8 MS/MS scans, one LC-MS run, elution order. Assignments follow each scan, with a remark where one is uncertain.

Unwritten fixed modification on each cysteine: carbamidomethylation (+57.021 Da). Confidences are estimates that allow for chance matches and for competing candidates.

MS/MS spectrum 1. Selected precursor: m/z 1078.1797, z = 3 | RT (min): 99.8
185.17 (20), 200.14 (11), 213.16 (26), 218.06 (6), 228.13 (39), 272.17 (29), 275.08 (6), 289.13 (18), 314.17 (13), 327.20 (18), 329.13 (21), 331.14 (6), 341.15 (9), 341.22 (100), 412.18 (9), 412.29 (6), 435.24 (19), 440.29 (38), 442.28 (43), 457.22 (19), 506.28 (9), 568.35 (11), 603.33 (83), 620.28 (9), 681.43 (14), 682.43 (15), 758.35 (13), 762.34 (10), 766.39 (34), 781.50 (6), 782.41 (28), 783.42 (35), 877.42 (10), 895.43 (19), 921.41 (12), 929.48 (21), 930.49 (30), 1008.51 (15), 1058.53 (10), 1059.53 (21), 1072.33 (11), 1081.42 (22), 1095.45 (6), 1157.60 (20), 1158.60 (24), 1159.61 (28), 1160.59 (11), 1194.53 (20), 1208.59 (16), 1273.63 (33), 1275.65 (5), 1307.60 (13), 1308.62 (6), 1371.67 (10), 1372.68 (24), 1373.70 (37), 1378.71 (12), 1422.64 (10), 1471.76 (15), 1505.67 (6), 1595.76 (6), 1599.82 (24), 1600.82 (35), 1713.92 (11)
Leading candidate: VAYDTAHYCLLDTLGCGLEALEYPACKK at M+1
Estimated confidence: 99%
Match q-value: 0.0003
What each peak is:
185.17 20 ?
200.14 11 ?
213.16 26 ?
218.06 6 ?
228.13 39 ?
272.17 29 ?
275.08 6 internal GCG
289.13 18 ?
314.17 13 internal LEA
327.20 18 ?
329.13 21 internal PAC
331.14 6 internal LGC
341.15 9 ?
341.22 100 ?
412.18 9 ?
412.29 6 ?
435.24 19 y3
440.29 38 ?
442.28 43 ?
457.22 19 internal PACK
506.28 9 y4
568.35 11 ?
603.33 83 y5
620.28 9 ?
681.43 14 ?
682.43 15 ?
758.35 13 b7
762.34 10 b13(2+)
766.39 34 y6
781.50 6 ?
782.41 28 ?
783.42 35 ?
877.42 10 y7-H2O
895.43 19 y7
921.41 12 b8
929.48 21 ?
930.49 30 ?
1008.51 15 y8
1058.53 10 ?
1059.53 21 ?
1072.33 11 ?
1081.42 22 ?
1095.45 6 ?
1157.60 20 ?
1158.60 24 ?
1159.61 28 ?
1160.59 11 ?
1194.53 20 b10
1208.59 16 y10
1273.63 33 ?
1275.65 5 ?
1307.60 13 b11
1308.62 6 ?
1371.67 10 ?
1372.68 24 ?
1373.70 37 ?
1378.71 12 y12
1422.64 10 b12
1471.76 15 ?
1505.67 6 b13-H2O
1595.76 6 y14
1599.82 24 ?
1600.82 35 ?
1713.92 11 ?

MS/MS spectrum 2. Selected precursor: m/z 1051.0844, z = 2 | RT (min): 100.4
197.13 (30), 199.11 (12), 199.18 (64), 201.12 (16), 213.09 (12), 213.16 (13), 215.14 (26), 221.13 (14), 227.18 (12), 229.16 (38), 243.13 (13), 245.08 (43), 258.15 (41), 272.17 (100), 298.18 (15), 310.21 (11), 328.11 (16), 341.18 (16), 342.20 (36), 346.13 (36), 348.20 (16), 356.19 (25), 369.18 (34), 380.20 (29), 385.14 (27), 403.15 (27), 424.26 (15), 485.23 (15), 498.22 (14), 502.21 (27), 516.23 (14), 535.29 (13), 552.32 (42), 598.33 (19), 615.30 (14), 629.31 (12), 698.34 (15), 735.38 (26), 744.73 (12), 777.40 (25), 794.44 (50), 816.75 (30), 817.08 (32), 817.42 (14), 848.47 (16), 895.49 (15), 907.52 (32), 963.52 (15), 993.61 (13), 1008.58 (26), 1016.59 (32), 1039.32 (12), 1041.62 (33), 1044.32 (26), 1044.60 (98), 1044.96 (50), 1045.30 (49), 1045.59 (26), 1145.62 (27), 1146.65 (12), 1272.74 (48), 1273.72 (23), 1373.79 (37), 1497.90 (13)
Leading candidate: LIDETGVTPVINQIELHPL
Estimated confidence: 85%
Could also be: anything else (15%)
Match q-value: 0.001
What each peak is:
197.13 30 ?
199.11 12 ?
199.18 64 a2
201.12 16 ?
213.09 12 ?
213.16 13 ?
215.14 26 ?
221.13 14 ?
227.18 12 b2
229.16 38 y2
243.13 13 ?
245.08 43 ?
258.15 41 ?
272.17 100 ?
298.18 15 ?
310.21 11 ?
328.11 16 ?
341.18 16 ?
342.20 36 b3
346.13 36 ?
348.20 16 y3-H2O
356.19 25 ?
369.18 34 ?
380.20 29 ?
385.14 27 ?
403.15 27 ?
424.26 15 ?
485.23 15 ?
498.22 14 ?
502.21 27 ?
516.23 14 ?
535.29 13 ?
552.32 42 ?
598.33 19 ?
615.30 14 ?
629.31 12 b6
698.34 15 ?
735.38 26 ?
744.73 12 ?
777.40 25 ?
794.44 50 ?
816.75 30 ?
817.08 32 ?
817.42 14 ?
848.47 16 ?
895.49 15 ?
907.52 32 ?
963.52 15 y8
993.61 13 ?
1008.58 26 ?
1016.59 32 ?
1039.32 12 ?
1041.62 33 ?
1044.32 26 ?
1044.60 98 ?
1044.96 50 ?
1045.30 49 ?
1045.59 26 ?
1145.62 27 ?
1146.65 12 ?
1272.74 48 y11
1273.72 23 ?
1373.79 37 y12
1497.90 13 ?

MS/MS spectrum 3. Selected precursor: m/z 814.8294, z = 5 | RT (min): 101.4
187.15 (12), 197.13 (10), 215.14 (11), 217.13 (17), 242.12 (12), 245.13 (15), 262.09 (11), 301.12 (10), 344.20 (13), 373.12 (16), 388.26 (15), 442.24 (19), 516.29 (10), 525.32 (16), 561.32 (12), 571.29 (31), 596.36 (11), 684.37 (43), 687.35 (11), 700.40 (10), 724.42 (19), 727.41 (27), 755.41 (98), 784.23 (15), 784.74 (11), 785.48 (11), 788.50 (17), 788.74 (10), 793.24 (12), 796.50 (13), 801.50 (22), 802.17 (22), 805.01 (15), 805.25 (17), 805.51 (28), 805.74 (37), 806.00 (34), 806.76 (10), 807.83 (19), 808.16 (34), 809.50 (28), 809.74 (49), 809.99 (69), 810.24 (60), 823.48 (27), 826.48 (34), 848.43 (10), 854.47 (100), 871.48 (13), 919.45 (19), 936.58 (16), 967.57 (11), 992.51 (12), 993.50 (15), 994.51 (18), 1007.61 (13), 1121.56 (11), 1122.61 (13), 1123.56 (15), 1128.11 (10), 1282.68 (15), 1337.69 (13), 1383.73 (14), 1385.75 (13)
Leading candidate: RVADELAVITCAPFVTAPNKFEALATCDALVQAHGALK at M+2
Estimated confidence: 85%
Could also be: anything else (15%)
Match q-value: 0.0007
What each peak is:
187.15 12 ?
197.13 10 ?
215.14 11 ?
217.13 17 ?
242.12 12 ?
245.13 15 ?
262.09 11 ?
301.12 10 ?
344.20 13 internal PFV
373.12 16 ?
388.26 15 y4
442.24 19 b4
516.29 10 internal PFVTA
525.32 16 y5
561.32 12 ?
571.29 31 b5
596.36 11 y6
684.37 43 b6
687.35 11 internal PNKFEA
700.40 10 ?
724.42 19 y7
727.41 27 a7
755.41 98 b7
784.23 15 ?
784.74 11 ?
785.48 11 ?
788.50 17 ?
788.74 10 ?
793.24 12 ?
796.50 13 ?
801.50 22 ?
802.17 22 ?
805.01 15 ?
805.25 17 ?
805.51 28 ?
805.74 37 ?
806.00 34 ?
806.76 10 ?
807.83 19 ?
808.16 34 ?
809.50 28 ?
809.74 49 ?
809.99 69 ?
810.24 60 ?
823.48 27 y8
826.48 34 a8
848.43 10 ?
854.47 100 b8
871.48 13 ?
919.45 19 ?
936.58 16 y9
967.57 11 b9
992.51 12 ?
993.50 15 ?
994.51 18 ?
1007.61 13 y10
1121.56 11 ?
1122.61 13 y11
1123.56 15 ?
1128.11 10 ?
1282.68 15 y12
1337.69 13 ?
1383.73 14 y13
1385.75 13 ?

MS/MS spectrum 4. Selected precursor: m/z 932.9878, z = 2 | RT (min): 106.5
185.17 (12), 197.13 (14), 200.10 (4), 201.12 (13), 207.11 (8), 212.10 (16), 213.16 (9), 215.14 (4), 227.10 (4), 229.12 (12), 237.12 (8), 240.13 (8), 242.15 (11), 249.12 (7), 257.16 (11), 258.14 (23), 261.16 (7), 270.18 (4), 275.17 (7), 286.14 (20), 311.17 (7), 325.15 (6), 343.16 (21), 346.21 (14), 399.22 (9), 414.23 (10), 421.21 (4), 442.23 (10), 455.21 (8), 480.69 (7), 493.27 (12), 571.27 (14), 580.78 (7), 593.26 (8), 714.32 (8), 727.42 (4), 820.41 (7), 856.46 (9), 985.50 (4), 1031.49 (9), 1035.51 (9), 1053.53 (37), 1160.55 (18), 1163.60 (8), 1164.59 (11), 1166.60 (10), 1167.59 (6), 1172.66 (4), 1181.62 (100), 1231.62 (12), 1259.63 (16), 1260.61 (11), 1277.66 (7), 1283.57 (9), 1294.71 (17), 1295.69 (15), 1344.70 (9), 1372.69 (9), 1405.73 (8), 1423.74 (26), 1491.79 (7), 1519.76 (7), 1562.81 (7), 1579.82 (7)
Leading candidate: GDLGVEIPVEEVIFAQK with a sodium ion in place of a proton (+21.982 Da); the site is not settled
Estimated confidence: 90%
What each peak is:
185.17 12 internal VI-CO
197.13 14 internal PV
200.10 4 internal AQ
201.12 13 internal DL-CO
207.11 8 ?
212.10 16 ?
213.16 9 internal VI
215.14 4 ?
227.10 4 ?
229.12 12 internal DL
237.12 8 ?
240.13 8 ?
242.15 11 ?
249.12 7 ?
257.16 11 y2-H2O
258.14 23 a3
261.16 7 internal IF
270.18 4 internal LGV
275.17 7 y2
286.14 20 b3
311.17 7 ?
325.15 6 b4-H2O
343.16 21 b4
346.21 14 y3
399.22 9 internal LGVE
414.23 10 a5
421.21 4 ?
442.23 10 b5
455.21 8 ?
480.69 7 ?
493.27 12 y4
571.27 14 b6
580.78 7 ?
593.26 8 ?
714.32 8 ?
727.42 4 ?
820.41 7 ?
856.46 9 ?
985.50 4 y8
1031.49 9 b10
1035.51 9 ?
1053.53 37 ?
1160.55 18 b11
1163.60 8 y10-H2O
1164.59 11 y10-NH3
1166.60 10 ?
1167.59 6 ?
1172.66 4 ?
1181.62 100 y10
1231.62 12 a12
1259.63 16 b12
1260.61 11 ?
1277.66 7 y11-NH3
1283.57 9 ?
1294.71 17 y11
1295.69 15 ?
1344.70 9 a13
1372.69 9 b13
1405.73 8 y12-H2O
1423.74 26 y12
1491.79 7 ?
1519.76 7 b14
1562.81 7 y14-NH3
1579.82 7 y14

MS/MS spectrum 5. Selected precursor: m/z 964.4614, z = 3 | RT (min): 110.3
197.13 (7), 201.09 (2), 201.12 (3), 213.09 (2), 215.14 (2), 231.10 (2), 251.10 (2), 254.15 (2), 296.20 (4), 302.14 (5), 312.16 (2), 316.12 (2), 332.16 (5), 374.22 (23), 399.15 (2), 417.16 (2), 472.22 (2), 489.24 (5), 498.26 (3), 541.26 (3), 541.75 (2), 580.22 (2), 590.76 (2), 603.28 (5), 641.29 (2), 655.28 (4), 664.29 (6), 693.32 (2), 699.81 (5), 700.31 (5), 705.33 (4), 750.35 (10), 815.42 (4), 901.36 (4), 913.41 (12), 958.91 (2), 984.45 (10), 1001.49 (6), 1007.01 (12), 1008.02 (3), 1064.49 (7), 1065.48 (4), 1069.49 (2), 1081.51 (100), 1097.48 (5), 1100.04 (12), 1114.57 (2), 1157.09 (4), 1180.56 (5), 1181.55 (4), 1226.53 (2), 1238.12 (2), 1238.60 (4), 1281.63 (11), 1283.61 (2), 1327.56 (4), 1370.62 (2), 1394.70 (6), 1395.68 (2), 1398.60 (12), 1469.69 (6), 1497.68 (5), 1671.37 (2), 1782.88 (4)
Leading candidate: TAEDYLGEPVTEAVITVPAYFNDAQR and a sodium ion in place of a proton (+21.982 Da), position not fixed by the fragments
Estimated confidence: 90%
What each peak is:
197.13 7 internal PV
201.09 2 internal AE
201.12 3 internal VT
213.09 2 internal TE-H2O
215.14 2 internal IT
231.10 2 internal TE
251.10 2 ?
254.15 2 ?
296.20 4 ?
302.14 5 b3
312.16 2 ?
316.12 2 internal AED
332.16 5 internal PAY
374.22 23 y3
399.15 2 b4-H2O
417.16 2 b4
472.22 2 y4-NH3
489.24 5 y4
498.26 3 internal PVTEA
541.26 3 y9(2+)
541.75 2 ?
580.22 2 b5
590.76 2 ?
603.28 5 y5
641.29 2 ?
655.28 4 ?
664.29 6 ?
693.32 2 ?
699.81 5 ?
700.31 5 ?
705.33 4 ?
750.35 10 y6
815.42 4 ?
901.36 4 b8
913.41 12 y7
958.91 2 ?
984.45 10 y8
1001.49 6 ?
1007.01 12 ?
1008.02 3 ?
1064.49 7 y9-NH3
1065.48 4 ?
1069.49 2 a10
1081.51 100 y9
1097.48 5 b10
1100.04 12 y20(2+)
1114.57 2 ?
1157.09 4 ?
1180.56 5 y10
1181.55 4 ?
1226.53 2 ?
1238.12 2 y22(2+)
1238.60 4 ?
1281.63 11 y11
1283.61 2 ?
1327.56 4 b12
1370.62 2 ?
1394.70 6 y12
1395.68 2 y25(2+)
1398.60 12 b13
1469.69 6 a14
1497.68 5 b14
1671.37 2 ?
1782.88 4 ?

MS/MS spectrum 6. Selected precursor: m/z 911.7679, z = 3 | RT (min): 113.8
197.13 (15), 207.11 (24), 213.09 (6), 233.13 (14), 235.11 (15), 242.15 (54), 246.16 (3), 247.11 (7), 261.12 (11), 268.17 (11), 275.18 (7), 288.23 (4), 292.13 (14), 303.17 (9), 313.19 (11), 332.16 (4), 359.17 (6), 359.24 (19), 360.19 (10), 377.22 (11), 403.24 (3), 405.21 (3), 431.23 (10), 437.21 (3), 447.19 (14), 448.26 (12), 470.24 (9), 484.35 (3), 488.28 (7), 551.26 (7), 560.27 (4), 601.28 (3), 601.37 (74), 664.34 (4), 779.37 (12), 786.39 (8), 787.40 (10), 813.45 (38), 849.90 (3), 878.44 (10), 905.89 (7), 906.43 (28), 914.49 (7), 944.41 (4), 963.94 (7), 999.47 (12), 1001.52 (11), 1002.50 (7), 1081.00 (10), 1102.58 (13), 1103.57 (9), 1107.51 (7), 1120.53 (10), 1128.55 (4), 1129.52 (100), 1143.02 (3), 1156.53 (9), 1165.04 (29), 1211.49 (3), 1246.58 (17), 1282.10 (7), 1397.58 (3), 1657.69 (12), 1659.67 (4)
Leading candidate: GLAYAPYADLVWCETSTPDLELAR plus a sodium ion in place of a proton (+21.982 Da), site not determined
Estimated confidence: 90%
What each peak is:
197.13 15 ?
207.11 24 internal AY-CO
213.09 6 internal PD
233.13 14 internal PY-CO
235.11 15 internal AY
242.15 54 b3
246.16 3 y2
247.11 7 ?
261.12 11 internal PY
268.17 11 ?
275.18 7 ?
288.23 4 ?
292.13 14 ?
303.17 9 ?
313.19 11 ?
332.16 4 internal YAP
359.17 6 ?
359.24 19 y3
360.19 10 ?
377.22 11 a4
403.24 3 ?
405.21 3 b4
431.23 10 ?
437.21 3 ?
447.19 14 internal PYAD
448.26 12 ?
470.24 9 ?
484.35 3 ?
488.28 7 y4
551.26 7 ?
560.27 4 internal PYADL
601.28 3 ?
601.37 74 y5
664.34 4 ?
779.37 12 ?
786.39 8 ?
787.40 10 ?
813.45 38 y7
849.90 3 y14(2+)
878.44 10 ?
905.89 7 ?
906.43 28 y15(2+)
914.49 7 y8
944.41 4 ?
963.94 7 y16(2+)
999.47 12 y17(2+)
1001.52 11 y9
1002.50 7 ?
1081.00 10 y18(2+)
1102.58 13 y10
1103.57 9 ?
1107.51 7 ?
1120.53 10 y19-H2O(2+)
1128.55 4 ?
1129.52 100 y19(2+)
1143.02 3 ?
1156.53 9 y20-NH3(2+)
1165.04 29 y20(2+)
1211.49 3 ?
1246.58 17 y21(2+)
1282.10 7 y22(2+)
1397.58 3 ?
1657.69 12 ?
1659.67 4 ?

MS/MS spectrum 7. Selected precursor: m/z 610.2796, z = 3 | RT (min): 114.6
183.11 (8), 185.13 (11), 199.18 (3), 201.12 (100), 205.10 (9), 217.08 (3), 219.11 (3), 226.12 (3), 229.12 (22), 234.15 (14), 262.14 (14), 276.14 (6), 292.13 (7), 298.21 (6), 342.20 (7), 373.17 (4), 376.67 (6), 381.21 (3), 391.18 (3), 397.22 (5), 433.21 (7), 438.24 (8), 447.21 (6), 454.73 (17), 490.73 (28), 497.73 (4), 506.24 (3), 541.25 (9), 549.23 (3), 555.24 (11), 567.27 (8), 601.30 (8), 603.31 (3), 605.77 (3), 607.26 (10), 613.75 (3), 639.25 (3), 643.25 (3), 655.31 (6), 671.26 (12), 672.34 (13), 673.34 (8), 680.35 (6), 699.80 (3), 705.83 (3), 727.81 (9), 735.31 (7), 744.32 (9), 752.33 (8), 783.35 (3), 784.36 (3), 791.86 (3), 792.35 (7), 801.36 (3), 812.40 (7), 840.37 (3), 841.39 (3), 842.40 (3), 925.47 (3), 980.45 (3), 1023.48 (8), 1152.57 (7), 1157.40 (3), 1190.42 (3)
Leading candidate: DIIAILGMDELSEEDK and a calcium ion in place of two protons (+37.947 Da), position not fixed by the fragments
Estimated confidence: 40%
Could also be: anything else (60%)
What each peak is:
183.11 8 ?
185.13 11 ?
199.18 3 ?
201.12 100 a2
205.10 9 ?
217.08 3 ?
219.11 3 ?
226.12 3 ?
229.12 22 b2
234.15 14 ?
262.14 14 y2
276.14 6 ?
292.13 7 ?
298.21 6 internal IIA
342.20 7 b3
373.17 4 y3-H2O
376.67 6 ?
381.21 3 ?
391.18 3 y3
397.22 5 ?
433.21 7 ?
438.24 8 ?
447.21 6 ?
454.73 17 ?
490.73 28 ?
497.73 4 ?
506.24 3 ?
541.25 9 ?
549.23 3 ?
555.24 11 ?
567.27 8 ?
601.30 8 ?
603.31 3 ?
605.77 3 ?
607.26 10 y5
613.75 3 ?
639.25 3 ?
643.25 3 y11-H2O(2+)
655.31 6 ?
671.26 12 ?
672.34 13 ?
673.34 8 ?
680.35 6 ?
699.80 3 y12-H2O(2+)
705.83 3 ?
727.81 9 ?
735.31 7 y13-H2O(2+)
744.32 9 y13(2+)
752.33 8 ?
783.35 3 ?
784.36 3 ?
791.86 3 y14-H2O(2+)
792.35 7 y14-NH3(2+)
801.36 3 ?
812.40 7 ?
840.37 3 ?
841.39 3 ?
842.40 3 ?
925.47 3 ?
980.45 3 b9
1023.48 8 ?
1152.57 7 ?
1157.40 3 ?
1190.42 3 y10

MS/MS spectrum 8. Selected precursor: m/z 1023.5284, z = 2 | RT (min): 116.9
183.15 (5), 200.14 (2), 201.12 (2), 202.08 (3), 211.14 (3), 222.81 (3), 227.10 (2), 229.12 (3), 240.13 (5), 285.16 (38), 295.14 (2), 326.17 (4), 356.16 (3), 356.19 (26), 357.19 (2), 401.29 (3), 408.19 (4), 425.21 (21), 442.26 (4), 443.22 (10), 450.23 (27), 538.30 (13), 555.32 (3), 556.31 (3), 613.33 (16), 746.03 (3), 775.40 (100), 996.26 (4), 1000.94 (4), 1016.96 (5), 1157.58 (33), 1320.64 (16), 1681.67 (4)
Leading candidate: (carb)-QIASLGIYPAVDPLDSTSR
Estimated confidence: 90%
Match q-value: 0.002
What each peak is:
183.15 5 internal PL-CO
200.14 2 ?
201.12 2 internal SL
202.08 3 ?
211.14 3 internal PL
222.81 3 ?
227.10 2 ?
229.12 3 internal LD
240.13 5 ?
285.16 38 b2
295.14 2 ?
326.17 4 internal DPL
356.16 3 ?
356.19 26 b3
357.19 2 ?
401.29 3 ?
408.19 4 ?
425.21 21 b4-H2O
442.26 4 ?
443.22 10 b4
450.23 27 y4
538.30 13 b5-H2O
555.32 3 ?
556.31 3 b5
613.33 16 b6
746.03 3 ?
775.40 100 y7
996.26 4 ?
1000.94 4 ?
1016.96 5 ?
1157.58 33 y11
1320.64 16 y12
1681.67 4 ?

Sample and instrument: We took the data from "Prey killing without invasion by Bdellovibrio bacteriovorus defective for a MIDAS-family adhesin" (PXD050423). Recorded for this sample: organism: Escherichia coli prey with Bdellovibrio bacteriovorus predator; strain: B. bacteriovorus HD100 Δbd0875 on E. coli S17-1; material: empty bdelloplasts enriched by Percoll gradient; genotype: predator deletion of bd0875 (MIDAS adhesin). Protein cleavage by trypsin. Mass spectrometer Q Exactive, fragmentation HCD.